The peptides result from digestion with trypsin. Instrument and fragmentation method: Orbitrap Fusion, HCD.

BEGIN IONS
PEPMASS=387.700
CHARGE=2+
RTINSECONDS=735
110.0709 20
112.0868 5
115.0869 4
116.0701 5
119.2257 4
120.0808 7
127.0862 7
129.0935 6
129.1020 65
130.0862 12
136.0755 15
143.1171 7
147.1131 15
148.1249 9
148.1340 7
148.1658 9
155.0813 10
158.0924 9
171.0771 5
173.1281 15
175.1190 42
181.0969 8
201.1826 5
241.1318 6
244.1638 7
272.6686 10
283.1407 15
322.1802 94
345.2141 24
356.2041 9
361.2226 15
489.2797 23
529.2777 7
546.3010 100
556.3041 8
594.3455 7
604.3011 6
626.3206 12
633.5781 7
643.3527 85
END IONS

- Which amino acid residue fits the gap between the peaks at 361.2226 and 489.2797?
  Difference 128.0571, in line with glutamine (Q) (residue mass 128.0586).

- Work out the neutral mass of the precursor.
  Subtract 1.00728 from the m/z and multiply the result by 2: 773.385 Da.

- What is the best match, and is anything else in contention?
  MPGQSVR
Chance of being right: 0.99

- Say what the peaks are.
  [(175.1190, "y1"), (361.2226, "y3"), (489.2797, "y4"), (546.3010, "y5"), (643.3527, "y6"), (322.1802, "y6 2+"), (158.0924, "y1-NH3"), (529.2777, "y5-NH3"), (626.3206, "y6-NH3"), (127.0862, "internal-PG-CO"), (155.0813, "internal-PG"), (283.1407, "internal-PGQ"), (112.0868, "imm R-NH3")]

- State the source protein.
  Protein ELYS (AHCTF1, Q8WYP5), residues 1767 to 1773.